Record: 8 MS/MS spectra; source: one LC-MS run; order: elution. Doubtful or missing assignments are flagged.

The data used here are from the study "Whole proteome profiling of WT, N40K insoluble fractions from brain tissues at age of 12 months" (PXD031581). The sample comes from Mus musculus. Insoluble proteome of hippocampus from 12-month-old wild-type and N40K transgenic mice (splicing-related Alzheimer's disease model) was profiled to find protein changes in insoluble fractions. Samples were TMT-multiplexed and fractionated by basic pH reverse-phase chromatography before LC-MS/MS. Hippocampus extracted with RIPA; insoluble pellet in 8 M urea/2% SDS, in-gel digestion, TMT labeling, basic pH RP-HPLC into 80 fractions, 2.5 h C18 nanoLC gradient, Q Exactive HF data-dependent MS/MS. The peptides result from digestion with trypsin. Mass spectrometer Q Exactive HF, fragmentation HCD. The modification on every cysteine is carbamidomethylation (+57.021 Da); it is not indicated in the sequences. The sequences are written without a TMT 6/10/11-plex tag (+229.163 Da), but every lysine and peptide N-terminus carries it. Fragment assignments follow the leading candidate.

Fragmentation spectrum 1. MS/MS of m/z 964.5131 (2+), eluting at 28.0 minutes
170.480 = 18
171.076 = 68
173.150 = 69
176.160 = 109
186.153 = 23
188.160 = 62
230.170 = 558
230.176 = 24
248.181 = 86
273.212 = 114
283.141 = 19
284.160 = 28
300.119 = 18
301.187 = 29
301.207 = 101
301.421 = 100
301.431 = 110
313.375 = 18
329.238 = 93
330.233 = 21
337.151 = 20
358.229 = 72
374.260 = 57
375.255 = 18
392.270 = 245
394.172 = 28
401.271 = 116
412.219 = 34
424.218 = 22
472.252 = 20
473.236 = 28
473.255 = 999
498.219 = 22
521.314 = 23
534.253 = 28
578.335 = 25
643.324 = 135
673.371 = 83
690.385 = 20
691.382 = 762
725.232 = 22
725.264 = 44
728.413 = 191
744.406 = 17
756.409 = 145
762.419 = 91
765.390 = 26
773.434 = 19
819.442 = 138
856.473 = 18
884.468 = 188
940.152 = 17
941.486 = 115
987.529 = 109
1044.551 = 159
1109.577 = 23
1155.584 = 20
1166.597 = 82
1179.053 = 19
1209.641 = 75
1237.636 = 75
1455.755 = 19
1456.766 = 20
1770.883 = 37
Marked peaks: no assignments
First choice: unknown

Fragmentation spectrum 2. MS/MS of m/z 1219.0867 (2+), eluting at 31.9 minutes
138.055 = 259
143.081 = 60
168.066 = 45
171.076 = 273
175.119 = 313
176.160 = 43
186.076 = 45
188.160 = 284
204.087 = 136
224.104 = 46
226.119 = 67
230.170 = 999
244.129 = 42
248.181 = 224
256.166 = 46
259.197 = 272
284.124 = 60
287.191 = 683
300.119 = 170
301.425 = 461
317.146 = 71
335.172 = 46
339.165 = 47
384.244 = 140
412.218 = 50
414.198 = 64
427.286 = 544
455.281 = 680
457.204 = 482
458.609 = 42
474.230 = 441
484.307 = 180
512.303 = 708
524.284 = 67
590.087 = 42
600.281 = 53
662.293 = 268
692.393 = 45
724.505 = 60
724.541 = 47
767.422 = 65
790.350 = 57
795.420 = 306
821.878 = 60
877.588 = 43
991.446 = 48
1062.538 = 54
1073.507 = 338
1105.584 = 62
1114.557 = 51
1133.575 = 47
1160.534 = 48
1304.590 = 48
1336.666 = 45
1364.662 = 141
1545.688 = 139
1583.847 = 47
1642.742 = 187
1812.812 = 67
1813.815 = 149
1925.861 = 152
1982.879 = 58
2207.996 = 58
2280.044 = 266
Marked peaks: 175.119 is y1 | 474.230 is y4 | 662.293 is y6 | 790.350 is y7 | 1073.507 is y10 | 1160.534 is y11 | 1304.590 is y13 | 1545.688 is y16 | 1642.742 is y17 | 821.878 is y17++ | 1812.812 is y19 | 1925.861 is y20 | 1982.879 is y21 | 287.191 is b1 | 384.244 is b2 | 455.281 is b3 | 512.303 is b4 | 795.420 is b7 | 1062.538 is b10 | 1133.575 is b11 | 1364.662 is b14 | 457.204 is y4-NH3 | 600.281 is y12-H2O++ | 259.197 is a1 | 427.286 is a3 | 484.307 is a4 | 767.422 is a7 | 1105.584 is a11 | 1336.666 is a14 | 143.081 is int GP[+15.9949]-CO | 171.076 is int GP[+15.9949] | 226.119 is int PAG | 284.124 is int GP[+15.9949]P[+15.9949] | 300.119 is int P[+15.9949]GE | 339.165 is int PAGP[+15.9949] | 412.218 is int P[+15.9949]GLQ | 230.170 is tag ion
First choice: GPAGP[+15.9949]P[+15.9949]GPP[+15.9949]GASGSP[+15.9949]GLQGMP[+15.9949]GER
Reliability: more likely than not

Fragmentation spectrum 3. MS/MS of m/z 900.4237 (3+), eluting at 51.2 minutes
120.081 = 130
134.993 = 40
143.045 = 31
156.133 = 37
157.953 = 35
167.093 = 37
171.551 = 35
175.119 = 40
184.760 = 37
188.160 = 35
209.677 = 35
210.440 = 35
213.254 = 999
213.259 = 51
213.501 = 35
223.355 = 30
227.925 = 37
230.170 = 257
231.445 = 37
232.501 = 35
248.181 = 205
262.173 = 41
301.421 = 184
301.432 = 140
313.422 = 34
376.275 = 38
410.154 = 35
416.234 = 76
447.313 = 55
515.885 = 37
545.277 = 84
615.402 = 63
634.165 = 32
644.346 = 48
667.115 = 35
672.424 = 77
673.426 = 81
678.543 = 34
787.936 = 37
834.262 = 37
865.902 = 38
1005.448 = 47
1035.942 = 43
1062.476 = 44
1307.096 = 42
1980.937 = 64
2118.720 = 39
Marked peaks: 376.275 is y1 | 447.313 is y2 | 615.402 is y4 | 672.424 is y5 | 416.234 is b2 | 545.277 is b3 | 644.346 is b4 | 1005.448 is b8 | 1062.476 is b9 | 120.081 is immonium F | 230.170 is tag ion | 673.426 is y5 isotope
First choice: ADEVCSGGGFCEDGFAHGPAAK isolated at M+2
Reliability: highly likely
Protein: 1-phosphatidylinositol 4,5-bisphosphate phosphodiesterase epsilon-1 (Plce1, Q8K4S1)
Residues: 270-291
Organism: Mus musculus
Order taken from the database: A1-D2, C5-G8, F10-H17, P19-A20

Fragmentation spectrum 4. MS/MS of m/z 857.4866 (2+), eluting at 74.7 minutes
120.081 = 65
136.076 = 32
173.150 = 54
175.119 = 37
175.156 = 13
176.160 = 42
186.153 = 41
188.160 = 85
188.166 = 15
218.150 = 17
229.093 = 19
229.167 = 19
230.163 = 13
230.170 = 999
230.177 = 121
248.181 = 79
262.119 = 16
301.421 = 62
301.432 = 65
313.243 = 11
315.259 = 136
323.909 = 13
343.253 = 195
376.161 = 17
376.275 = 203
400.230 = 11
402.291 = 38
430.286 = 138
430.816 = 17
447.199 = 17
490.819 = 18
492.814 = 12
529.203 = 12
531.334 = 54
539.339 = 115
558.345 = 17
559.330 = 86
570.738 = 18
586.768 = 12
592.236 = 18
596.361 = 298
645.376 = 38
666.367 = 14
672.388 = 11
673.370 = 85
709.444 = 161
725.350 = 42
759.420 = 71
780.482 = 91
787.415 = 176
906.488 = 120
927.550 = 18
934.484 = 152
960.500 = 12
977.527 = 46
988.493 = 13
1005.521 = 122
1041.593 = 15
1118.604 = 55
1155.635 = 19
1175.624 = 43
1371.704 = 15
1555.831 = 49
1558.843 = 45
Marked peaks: 376.275 is y1 | 539.339 is y2 | 596.361 is y3 | 709.444 is y4 | 780.482 is y5 | 927.550 is y6 | 1041.593 is y7 | 1155.635 is y8 | 1371.704 is y10 | 343.253 is b1 | 430.286 is b2 | 559.330 is b3 | 673.370 is b4 | 787.415 is b5 | 934.484 is b6 | 1005.521 is b7 | 1118.604 is b8 | 1175.624 is b9 | 988.493 is b7-NH3 | 315.259 is a1 | 402.291 is a2 | 531.334 is a3 | 645.376 is a4 | 759.420 is a5 | 906.488 is a6 | 977.527 is a7 | 229.093 is int NN | 262.119 is int NF | 376.161 is int NNF | 447.199 is int NNFA | 120.081 is immonium F | 136.076 is immonium Y | 230.170 is tag ion
First choice: LSQ[+0.9840]NNFALGYK
Reliability: highly likely
Also possible: LSQN[+0.9840]NFALGYK (less likely)
The peaks do not settle the modification site.
Protein: Non-selective voltage-gated ion channel VDAC3 (Vdac3, Q60931)
Residues: 164-174
Organism: Mus musculus
Order taken from the database: none

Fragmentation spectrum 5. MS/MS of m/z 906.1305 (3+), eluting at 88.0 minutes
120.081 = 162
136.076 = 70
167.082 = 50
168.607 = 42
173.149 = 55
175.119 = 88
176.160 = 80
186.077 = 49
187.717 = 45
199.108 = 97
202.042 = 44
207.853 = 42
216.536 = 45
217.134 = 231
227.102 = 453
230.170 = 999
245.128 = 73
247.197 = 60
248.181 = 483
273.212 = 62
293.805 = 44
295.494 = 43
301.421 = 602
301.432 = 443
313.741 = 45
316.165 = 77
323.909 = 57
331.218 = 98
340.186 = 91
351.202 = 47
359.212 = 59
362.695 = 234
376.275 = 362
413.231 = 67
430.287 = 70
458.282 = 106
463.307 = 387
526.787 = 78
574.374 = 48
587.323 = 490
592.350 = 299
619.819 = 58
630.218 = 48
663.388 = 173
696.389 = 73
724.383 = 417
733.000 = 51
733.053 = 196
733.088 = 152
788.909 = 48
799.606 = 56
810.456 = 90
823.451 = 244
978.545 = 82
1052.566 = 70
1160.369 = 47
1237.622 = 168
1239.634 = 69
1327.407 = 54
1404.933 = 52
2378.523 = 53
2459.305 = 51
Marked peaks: 376.275 is y1 | 463.307 is y2 | 592.350 is y3 | 663.388 is y4 | 810.456 is y5 | 978.545 is y7 | 359.212 is b1 | 458.282 is b2 | 587.323 is b3 | 724.383 is b4 | 362.695 is b4++ | 823.451 is b5 | 1237.622 is b9 | 788.909 is b12++ | 331.218 is a1 | 430.287 is a2 | 696.389 is a4 | 316.165 is int APF | 340.186 is int PEL | 120.081 is immonium F | 230.170 is tag ion
First choice: EVEHVLDADPELCAPFAESK isolated at M+2
Reliability: almost certain
Order taken from the database: L6-D9, P10-L12, A14-P15

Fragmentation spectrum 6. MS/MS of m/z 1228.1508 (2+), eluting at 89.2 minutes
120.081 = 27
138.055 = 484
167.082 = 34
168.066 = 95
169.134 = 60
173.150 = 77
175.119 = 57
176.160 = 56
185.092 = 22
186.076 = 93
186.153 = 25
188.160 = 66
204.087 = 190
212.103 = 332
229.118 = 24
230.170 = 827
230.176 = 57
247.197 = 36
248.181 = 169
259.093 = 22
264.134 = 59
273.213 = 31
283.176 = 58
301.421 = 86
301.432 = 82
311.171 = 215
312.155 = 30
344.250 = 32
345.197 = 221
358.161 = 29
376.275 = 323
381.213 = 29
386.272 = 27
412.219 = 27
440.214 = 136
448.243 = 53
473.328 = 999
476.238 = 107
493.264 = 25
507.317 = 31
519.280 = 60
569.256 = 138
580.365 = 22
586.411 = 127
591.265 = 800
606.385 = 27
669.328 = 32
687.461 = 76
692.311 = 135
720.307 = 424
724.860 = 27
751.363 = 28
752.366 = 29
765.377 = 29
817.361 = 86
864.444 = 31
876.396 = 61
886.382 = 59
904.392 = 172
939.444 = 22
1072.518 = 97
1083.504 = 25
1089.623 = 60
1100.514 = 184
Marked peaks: 376.275 is y1 | 473.328 is y2 | 586.411 is y3 | 687.461 is y4 | 345.197 is b1 | 476.238 is b2 | 591.265 is b3 | 720.307 is b4 | 817.361 is b5 | 904.392 is b6 | 1100.514 is b8 | 886.382 is b6-H2O | 448.243 is a2 | 692.311 is a4 | 876.396 is a6 | 1072.518 is a8 | 167.082 is int PS-H2O | 185.092 is int PS | 212.103 is int PN | 229.118 is int VE | 259.093 is int EE | 311.171 is int VPN | 358.161 is int VEE | 381.213 is int PSPV | 440.214 is int PNVE | 569.256 is int PNVEE | 230.170 is tag ion
First choice: DMDEPSPVPNVEEVTLPK isolated at M+1
Reliability: almost certain
Protein: SWI/SNF complex subunit SMARCC2 (Smarcc2, Q6PDG5)
Residues: 342-359
Organism: Mus musculus
Order taken from the database: P7-V8, P9-V14

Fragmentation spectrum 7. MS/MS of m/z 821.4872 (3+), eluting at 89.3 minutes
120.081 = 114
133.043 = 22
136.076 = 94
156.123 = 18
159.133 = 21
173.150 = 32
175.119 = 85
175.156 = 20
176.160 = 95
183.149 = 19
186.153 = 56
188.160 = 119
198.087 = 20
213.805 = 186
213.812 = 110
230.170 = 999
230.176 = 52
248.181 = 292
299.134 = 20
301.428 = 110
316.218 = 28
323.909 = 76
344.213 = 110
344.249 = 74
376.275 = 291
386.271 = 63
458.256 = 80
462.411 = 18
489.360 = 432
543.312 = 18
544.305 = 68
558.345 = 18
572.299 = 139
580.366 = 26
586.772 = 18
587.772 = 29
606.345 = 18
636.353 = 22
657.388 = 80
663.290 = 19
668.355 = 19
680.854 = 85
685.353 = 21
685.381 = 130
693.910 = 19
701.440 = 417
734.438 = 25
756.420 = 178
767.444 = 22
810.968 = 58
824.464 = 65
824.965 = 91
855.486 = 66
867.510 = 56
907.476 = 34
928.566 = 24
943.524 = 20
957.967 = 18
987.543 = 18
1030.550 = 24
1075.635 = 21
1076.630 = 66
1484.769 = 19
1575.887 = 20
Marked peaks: 376.275 is y1 | 489.360 is y2 | 701.440 is y4 | 928.566 is y6 | 1075.635 is y7 | 344.213 is b1 | 458.256 is b2 | 572.299 is b3 | 685.381 is b4 | 756.420 is b5 | 855.486 is b6 | 693.910 is b9++ | 767.444 is b10++ | 824.464 is b11++ | 668.355 is b4-NH3 | 316.218 is a1 | 544.305 is a3 | 657.388 is a4 | 120.081 is immonium F | 230.170 is tag ion | 824.965 is b11++ isotope | 1076.630 is y7 isotope
First choice: NNNLAVSSKFNIPDLK isolated at M+1
Reliability: almost certain
Protein: V-type proton ATPase subunit C 1 (Atp6v1c1, Q9Z1G3)
Residues: 29-44
Organism: Mus musculus
Order taken from the database: S7-K9, P13-D14

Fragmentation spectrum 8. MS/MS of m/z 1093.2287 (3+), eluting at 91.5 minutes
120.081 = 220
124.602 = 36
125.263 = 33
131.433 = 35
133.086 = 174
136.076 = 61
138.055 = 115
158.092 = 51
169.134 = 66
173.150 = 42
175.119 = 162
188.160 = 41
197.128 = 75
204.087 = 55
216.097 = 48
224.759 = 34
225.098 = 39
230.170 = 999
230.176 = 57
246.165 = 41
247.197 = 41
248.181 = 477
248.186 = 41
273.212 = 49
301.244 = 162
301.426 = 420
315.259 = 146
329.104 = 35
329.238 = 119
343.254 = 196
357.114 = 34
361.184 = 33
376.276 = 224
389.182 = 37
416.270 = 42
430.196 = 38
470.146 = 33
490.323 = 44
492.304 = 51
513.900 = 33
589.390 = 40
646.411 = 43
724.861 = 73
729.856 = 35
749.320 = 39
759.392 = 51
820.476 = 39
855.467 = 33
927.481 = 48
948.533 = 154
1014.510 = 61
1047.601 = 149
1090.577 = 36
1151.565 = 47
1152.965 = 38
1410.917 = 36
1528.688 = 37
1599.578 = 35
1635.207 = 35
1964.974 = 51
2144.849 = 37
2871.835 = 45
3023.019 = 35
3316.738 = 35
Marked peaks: 175.119 is y1 | 343.254 is b1 | 490.323 is b2 | 589.390 is b3 | 646.411 is b4 | 820.476 is b6 | 948.533 is b7 | 1047.601 is b8 | 158.092 is y1-NH3 | 927.481 is y8-CH4SO | 1014.510 is y9-CH4SO | 1151.565 is y10-CH4SO | 315.259 is a1 | 120.081 is immonium F | 136.076 is immonium Y | 230.170 is tag ion
First choice: IFVGSSQVPVVFENTDLHSYVVM[+15.9949]NHGR isolated at M+1
Reliability: more likely than not
Also possible: IFVGSSQVP[+15.9949]VVFENTDLHSYVVMNHGR isolated at M+1 (less likely); IFVGSSQVPVVFENTDLHSYVVM[+15.9949]N[+0.9840]HGR (less likely)
Protein: Nidogen-1 (Nid1, P10493)
Residues: 440-466
Organism: Mus musculus